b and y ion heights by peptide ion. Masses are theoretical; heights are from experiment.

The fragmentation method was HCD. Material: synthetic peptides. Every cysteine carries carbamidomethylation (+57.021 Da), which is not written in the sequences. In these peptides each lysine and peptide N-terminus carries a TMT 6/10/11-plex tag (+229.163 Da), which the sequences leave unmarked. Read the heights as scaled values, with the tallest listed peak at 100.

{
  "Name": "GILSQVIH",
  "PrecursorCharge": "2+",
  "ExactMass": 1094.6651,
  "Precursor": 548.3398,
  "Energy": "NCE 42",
  "msms": [[156.077,100,"y1"],[269.161,11,"y2"],[287.192,9,"b1"],[368.229,3,"y3"],[400.276,28,"b2"],[513.360,31,"b3"],[600.392,35,"b4"],[728.450,68,"b5"],[827.519,19,"b6"],[940.603,5,"b7"]]
}

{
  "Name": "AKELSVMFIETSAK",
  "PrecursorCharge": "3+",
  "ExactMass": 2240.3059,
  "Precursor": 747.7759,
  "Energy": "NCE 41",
  "msms": [[301.207,7,"b1"],[329.736,3,"b2++"],[376.276,34,"y1"],[394.258,29,"b3++"],[447.313,21,"y2"],[450.800,26,"b4++"],[494.316,100,"b5++"],[534.345,28,"y3"],[543.850,80,"b6++"],[609.370,62,"b7++"],[635.393,33,"y4"],[658.465,4,"b2"],[682.904,18,"b8++"],[739.446,4,"b9++"],[764.435,30,"y5"],[787.508,10,"b3"],[803.968,2,"b10++"],[877.519,13,"y6"],[900.592,8,"b4"],[987.624,16,"b5"],[1024.588,7,"y7"],[1086.692,10,"b6"],[1155.628,4,"y8"],[1217.733,10,"b7"],[1364.801,3,"b8"]]
}

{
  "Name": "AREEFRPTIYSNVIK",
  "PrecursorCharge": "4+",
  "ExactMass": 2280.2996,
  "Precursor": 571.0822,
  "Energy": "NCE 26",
  "msms": [[229.158,1,"b2++"],[245.184,13,"y2++"],[293.679,2,"b3++"],[294.718,3,"y3++"],[358.200,5,"b4++"],[376.276,83,"y1"],[395.255,1,"y5++"],[443.921,2,"b9+++"],[489.360,100,"y2"],[498.275,9,"b10+++"],[527.286,14,"b11+++"],[565.300,69,"b12+++"],[588.428,11,"y3"],[598.323,90,"b13+++"],[636.018,9,"b14+++"],[665.377,1,"b9++"],[702.471,3,"y4"],[746.909,3,"b10++"],[783.964,2,"y11++"],[789.503,2,"y5"],[790.425,4,"b11++"],[847.447,42,"b12++"],[896.981,21,"b13++"]]
}

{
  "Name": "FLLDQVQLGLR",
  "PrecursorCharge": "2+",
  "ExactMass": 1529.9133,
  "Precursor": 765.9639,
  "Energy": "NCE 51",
  "msms": [[175.119,68,"y1"],[288.203,5,"y2"],[345.224,10,"y3"],[377.239,100,"b1"],[458.309,9,"y4"],[490.323,72,"b2"],[586.367,4,"y5"],[603.407,29,"b3"],[685.436,3,"y6"],[718.434,88,"b4"],[813.494,16,"y7"],[846.492,23,"b5"],[928.521,2,"y8"],[945.561,2,"b6"],[1041.605,2,"y9"]]
}

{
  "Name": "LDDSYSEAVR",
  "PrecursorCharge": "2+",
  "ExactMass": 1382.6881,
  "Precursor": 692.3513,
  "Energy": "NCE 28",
  "msms": [[175.119,87,"y1"],[274.187,5,"y2"],[343.254,31,"b1"],[345.224,62,"y3"],[458.281,59,"b2"],[474.267,4,"y4"],[561.299,5,"y5"],[573.308,100,"b3"],[660.340,13,"b4"],[724.362,5,"y6"],[811.394,62,"y7"],[823.404,11,"b5"],[910.436,8,"b6"],[926.421,24,"y8"],[1039.478,26,"b7"],[1041.448,18,"y9"],[1110.515,23,"b8"],[1209.584,14,"b9"]]
}

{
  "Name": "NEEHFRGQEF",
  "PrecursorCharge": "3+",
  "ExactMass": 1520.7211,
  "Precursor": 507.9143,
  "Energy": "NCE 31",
  "msms": [[166.086,54,"y1"],[344.213,10,"b1"],[370.182,27,"b4++"],[443.716,8,"b5++"],[460.722,17,"y7++"],[473.256,56,"b2"],[521.767,19,"b6++"],[550.278,17,"b7++"],[602.298,96,"b3"],[614.307,77,"b8++"],[636.310,16,"y5"],[678.828,100,"b9++"],[739.357,11,"b4"],[783.378,58,"y6"],[920.437,17,"y7"]]
}

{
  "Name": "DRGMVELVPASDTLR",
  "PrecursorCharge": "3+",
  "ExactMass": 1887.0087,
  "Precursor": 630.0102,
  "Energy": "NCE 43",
  "msms": [[175.119,61,"y1"],[251.153,9,"b2++"],[279.664,8,"b3++"],[288.203,8,"y2"],[345.184,16,"b4++"],[380.203,3,"y7++"],[389.251,54,"y3"],[394.718,17,"b5++"],[459.239,100,"b6++"],[501.298,7,"b2"],[504.278,4,"y4"],[515.781,21,"b7++"],[558.320,3,"b3"],[565.315,8,"b8++"],[591.310,17,"y5"],[662.347,29,"y6"],[689.360,10,"b4"],[759.400,56,"y7"],[772.417,7,"y14++"],[788.429,11,"b5"],[857.456,4,"b14++"],[858.468,6,"y8"],[917.471,62,"b6"],[971.552,4,"y9"],[1030.555,14,"b7"],[1100.595,3,"y10"],[1129.624,4,"b8"]]
}

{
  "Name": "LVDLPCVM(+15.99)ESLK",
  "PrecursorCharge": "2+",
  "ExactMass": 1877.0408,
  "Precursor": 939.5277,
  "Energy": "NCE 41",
  "msms": [[343.254,32,"b1"],[376.276,21,"y1"],[442.323,14,"b2"],[489.360,9,"y2"],[557.350,100,"b3"],[576.392,13,"y3"],[670.434,21,"b4"],[705.434,7,"y4"],[767.486,2,"b5"],[927.517,5,"b6"],[1026.586,2,"b7"]]
}

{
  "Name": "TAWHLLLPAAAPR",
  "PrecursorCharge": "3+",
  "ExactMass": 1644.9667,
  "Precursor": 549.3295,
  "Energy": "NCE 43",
  "msms": [[175.119,6,"y1"],[272.172,11,"y2"],[291.672,6,"y6++"],[331.218,9,"b1"],[343.209,4,"y3"],[363.200,100,"b4++"],[402.255,30,"b2"],[414.246,11,"y4"],[419.742,15,"b5++"],[485.283,11,"y5"],[582.336,53,"y6"],[588.334,28,"b3"],[695.420,11,"y7"],[725.393,15,"b4"],[808.504,11,"y8"],[921.588,4,"y9"]]
}

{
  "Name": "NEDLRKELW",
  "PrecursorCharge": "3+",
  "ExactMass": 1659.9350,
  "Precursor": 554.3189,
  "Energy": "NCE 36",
  "msms": [[205.097,4,"y1"],[318.181,1,"y2"],[344.213,3,"b1"],[473.256,6,"b2"],[537.337,100,"y6++"],[588.283,84,"b3"],[594.851,2,"y7++"],[659.372,7,"y8++"],[701.367,2,"b4"],[728.930,2,"b8++"],[804.482,3,"y4"],[857.468,1,"b5"]]
}